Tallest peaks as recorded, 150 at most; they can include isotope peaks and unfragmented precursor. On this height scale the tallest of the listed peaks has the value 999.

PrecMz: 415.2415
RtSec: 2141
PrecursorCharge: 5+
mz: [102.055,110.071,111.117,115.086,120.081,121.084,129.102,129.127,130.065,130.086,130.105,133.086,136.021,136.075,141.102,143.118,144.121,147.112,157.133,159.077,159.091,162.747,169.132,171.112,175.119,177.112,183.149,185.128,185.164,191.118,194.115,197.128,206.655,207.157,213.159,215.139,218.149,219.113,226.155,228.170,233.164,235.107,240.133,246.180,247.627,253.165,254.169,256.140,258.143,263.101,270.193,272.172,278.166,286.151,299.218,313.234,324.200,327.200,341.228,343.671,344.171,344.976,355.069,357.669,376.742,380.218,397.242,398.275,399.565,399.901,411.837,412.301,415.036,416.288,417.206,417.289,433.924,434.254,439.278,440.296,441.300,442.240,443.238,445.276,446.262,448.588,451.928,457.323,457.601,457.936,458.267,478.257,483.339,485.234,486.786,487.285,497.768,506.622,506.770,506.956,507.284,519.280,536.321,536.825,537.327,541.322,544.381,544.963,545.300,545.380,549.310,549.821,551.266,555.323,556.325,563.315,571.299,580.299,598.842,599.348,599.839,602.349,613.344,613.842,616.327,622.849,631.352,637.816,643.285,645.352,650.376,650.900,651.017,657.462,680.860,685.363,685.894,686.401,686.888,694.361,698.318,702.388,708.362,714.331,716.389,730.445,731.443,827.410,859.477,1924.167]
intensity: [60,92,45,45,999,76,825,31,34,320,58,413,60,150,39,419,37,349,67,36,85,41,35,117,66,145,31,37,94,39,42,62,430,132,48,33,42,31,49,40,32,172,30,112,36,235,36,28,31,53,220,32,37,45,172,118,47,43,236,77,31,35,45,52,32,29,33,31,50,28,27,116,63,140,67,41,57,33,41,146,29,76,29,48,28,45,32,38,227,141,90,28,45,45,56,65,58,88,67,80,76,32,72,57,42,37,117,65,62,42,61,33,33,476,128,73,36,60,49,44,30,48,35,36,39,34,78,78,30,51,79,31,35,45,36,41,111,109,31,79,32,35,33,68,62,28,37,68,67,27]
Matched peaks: 147.112 y1 +K; 246.180 y2 +V; 544.381 y5 +KGI; 657.462 y6 +I; 439.278 y8^2 +GY; 650.376 y11^2 +ERH; 433.924 y11^3; 685.894 y12^2 +A; 457.601 y12^3; 506.622 y13^3 +F; 544.963 y14^3 +D; 270.193 b2 +LR; 341.228 b3 +A; 440.296 b4 +V; 555.323 b5 +D; 278.166 b5^2; 702.388 b6 +F; 708.362 b12^2; 129.102 y1-H2O; 130.086 y1-NH3; 228.170 y2-H2O; 398.275 y4-H2O; 253.165 b2-NH3; 324.200 b3-NH3; 685.363 b6-NH3; 313.234 a3; 412.301 a4; 411.837 prec-NH3^5; 143.118 int AV-CO; 171.112 int AV; 185.164 int IV-CO; 191.118 int FA-CO; 213.159 int IV; 219.113 int FA; 235.107 int DF-CO; 263.101 int DF; 286.151 int ER; 442.240 int RAVD; 102.055 immonium E; 110.071 immonium H; 120.081 immonium F; 136.075 immonium Y; 121.084 immonium F M+1; 144.121 int AV-CO M+1; 254.169 b2-NH3 M+1; 441.300 b4 M+1; 457.936 y12^3 M+1; 458.267 y12^3 M+2; 506.956 y13^3 M+1; 545.300 y14^3 M+1; 545.380 y5 M+1; 556.325 b5 M+1; 686.401 y12^2 M+1
Proposed peptides:
1. LRAVDFAERHGYIKGIVK | 0.99
Chemical formula: C95H154N28O24; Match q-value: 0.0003; Source protein: Large ribosomal subunit protein uL2 (RPL8, P62917); Measured neutral mass: 2071.171 Da; Residues whose order the peaks leave open: L1-R2, E8-H10, G11-Y12, K14-I16

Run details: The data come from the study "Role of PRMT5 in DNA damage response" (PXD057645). Source organism: Homo sapiens. The study examines PRMT5, a symmetric arginine dimethyltransferase, and its interacting nuclear and mitochondrial proteins in human cells, and evaluates arginine methylation of these partners. Proteolysis: trypsin. MS/MS on Orbitrap Exploris 240, fragmentation by HCD.